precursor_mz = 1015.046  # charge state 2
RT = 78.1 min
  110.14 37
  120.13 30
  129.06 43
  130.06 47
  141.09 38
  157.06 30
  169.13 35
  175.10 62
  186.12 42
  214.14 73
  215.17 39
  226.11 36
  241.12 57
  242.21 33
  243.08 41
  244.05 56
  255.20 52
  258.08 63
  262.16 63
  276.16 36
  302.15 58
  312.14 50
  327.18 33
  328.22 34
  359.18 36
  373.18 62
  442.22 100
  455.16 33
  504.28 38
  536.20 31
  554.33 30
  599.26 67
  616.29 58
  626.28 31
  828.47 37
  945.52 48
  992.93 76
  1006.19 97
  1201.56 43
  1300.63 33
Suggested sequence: TRDNEIVAK(+57.02)LFNELGPR (confidence 70%)
Neutral mass: 2028.077 Da
Annotation: 120.13 is Imm-F; 157.06 is y1-H2O; 175.10 is y1; 241.12 is b2-NH3; 258.08 is b2; 373.18 is b3; 442.22 is y4; 616.29 is b5; 828.47 is b7; 945.52 is y8; 1006.19 is p-H2O^2+; 1201.56 is y10; 1300.63 is y11

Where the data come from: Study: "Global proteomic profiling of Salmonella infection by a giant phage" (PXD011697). Origin (species): Salmonella phage SPN3US. Sample conditions: material: cells; medium: M9CA medium with glucose. Peptides were produced with trypsin as the protease. Instrument | Orbitrap Fusion Lumos. Fragment tolerance: 0.5 m/z.